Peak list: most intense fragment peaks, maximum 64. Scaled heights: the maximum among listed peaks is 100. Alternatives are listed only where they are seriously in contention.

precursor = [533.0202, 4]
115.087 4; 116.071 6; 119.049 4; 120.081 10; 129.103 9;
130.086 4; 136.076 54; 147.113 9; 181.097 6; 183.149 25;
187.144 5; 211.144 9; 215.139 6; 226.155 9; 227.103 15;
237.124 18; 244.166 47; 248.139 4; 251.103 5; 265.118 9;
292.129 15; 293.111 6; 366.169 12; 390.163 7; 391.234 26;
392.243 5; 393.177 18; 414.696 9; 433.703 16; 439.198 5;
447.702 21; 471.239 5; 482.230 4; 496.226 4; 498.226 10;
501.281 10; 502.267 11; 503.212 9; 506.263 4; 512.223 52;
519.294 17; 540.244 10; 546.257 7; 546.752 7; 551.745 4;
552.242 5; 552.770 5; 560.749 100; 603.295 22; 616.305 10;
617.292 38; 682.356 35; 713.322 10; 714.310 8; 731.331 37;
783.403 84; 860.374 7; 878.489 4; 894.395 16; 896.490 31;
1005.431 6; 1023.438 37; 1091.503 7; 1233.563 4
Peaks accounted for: 147.11 is y1 +K, 244.17 is y2 +P, 391.23 is y3 +F, 519.29 is y4 +Q, 682.36 is y5 +Y, 783.40 is y6 +T, 896.49 is y7 +I, 501.28 is b4, 616.31 is b5 +D, 731.33 is b6 +D, 366.17 is b6^2, 894.40 is b7 +Y, 447.70 is b7^2, 1023.44 is b8 +E, 512.22 is b8^2, 560.75 is b9^2 +P, 617.29 is b10^2 +I, 129.10 is y1-H2O, 130.09 is y1-NH3, 226.16 is y2-H2O, 502.27 is y4-NH3, 713.32 is b6-H2O, 714.31 is b6-NH3, 1005.43 is b8-H2O, 503.21 is b8-H2O^2, 551.75 is b9-H2O^2, 552.24 is b9-NH3^2, 183.15 is PI-CO internal, 187.14 is IT-CO internal, 211.14 is PI internal, 215.14 is IT internal, 227.10 is EP internal, 237.12 is TY-CO internal, 265.12 is TY internal, 292.13 is YQ internal, 293.11 is YE internal, 390.16 is YEP internal, 393.18 is TYQ internal, 439.20 is YQF internal, 506.26 is ITYQ internal, 540.24 is TYQF internal, 120.08 is immonium F, 136.08 is immonium Y
Possible identities:
  KRSEDDYEPIITYQFPK (confidence 0.99)
Chemical formula: C97H145N23O31; Error: +1.9 ppm; Intensity explained: 86%; Cleavages seen: 13 of 16; Observed mass: 2128.052 Da; Stretches of unproven order: K1-E4

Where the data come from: Sampled organism(s): Homo sapiens. The enzyme used for digestion was trypsin. Precursors were fragmented using HCD.